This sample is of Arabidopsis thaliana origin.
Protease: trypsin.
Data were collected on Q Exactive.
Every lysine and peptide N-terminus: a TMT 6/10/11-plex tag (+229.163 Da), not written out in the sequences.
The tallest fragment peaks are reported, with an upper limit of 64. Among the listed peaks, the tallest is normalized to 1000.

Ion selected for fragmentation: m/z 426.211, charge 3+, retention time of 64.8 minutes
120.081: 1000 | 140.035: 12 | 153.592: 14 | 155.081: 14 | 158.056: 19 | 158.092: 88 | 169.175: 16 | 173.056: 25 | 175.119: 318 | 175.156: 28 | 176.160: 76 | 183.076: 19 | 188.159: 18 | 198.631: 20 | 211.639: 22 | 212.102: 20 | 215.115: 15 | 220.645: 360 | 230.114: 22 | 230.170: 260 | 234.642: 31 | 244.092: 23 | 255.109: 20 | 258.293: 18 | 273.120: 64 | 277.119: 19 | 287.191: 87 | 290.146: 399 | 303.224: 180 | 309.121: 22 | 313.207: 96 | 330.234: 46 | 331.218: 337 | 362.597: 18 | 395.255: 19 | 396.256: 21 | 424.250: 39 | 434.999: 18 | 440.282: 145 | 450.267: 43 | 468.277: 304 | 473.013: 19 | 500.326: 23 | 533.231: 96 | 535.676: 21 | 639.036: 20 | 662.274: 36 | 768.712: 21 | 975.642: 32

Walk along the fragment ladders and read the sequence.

The precursor, m/z 426.211 with charge state 3+, has neutral mass 1275.611 Da.

y ions, from the C-terminus, starting at water plus a proton (19.018):
y1 175.119: +156.101 = R
y2 290.146: +115.027 = D
y? 533.231: +243.085 = a mass that would fit D + Q, or E + N, or G + W
y? 662.274: +129.043 = E
Intact peptide (MH+) less the final y ion: 614.34 = an unresolved gap

b-ion ladder, read starting at the N-terminus, from a single proton (1.007):
b1 331.218: +330.211 = T with the terminal +229.16
b2 468.277: +137.059 = H

The complement of y 662.274 lies 147.07 from b 468.277: F

Combined: THFE[gap 243.085]DR. These steps give only the mass of each gap.

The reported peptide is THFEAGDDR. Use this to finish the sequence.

243.085 Da is AGD, whose residues add up to 243.086.
Total: 1275.605 Da calculated, 1275.611 Da from the precursor.

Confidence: secure, 99%
Peak assignments:
mz,ion
175.119,y1 +R
290.146,y2 +D
533.231,y5 +AGD
662.274,y6 +E
331.218,b1 +T
468.277,b2 +H
234.642,b2++
158.092,y1-NH3
273.120,y2-NH3
450.267,b2-H2O
303.224,a1
440.282,a2
173.056,internal GD
244.092,internal AGD
277.119,internal FE
120.081,imm(F)
230.170,intact tag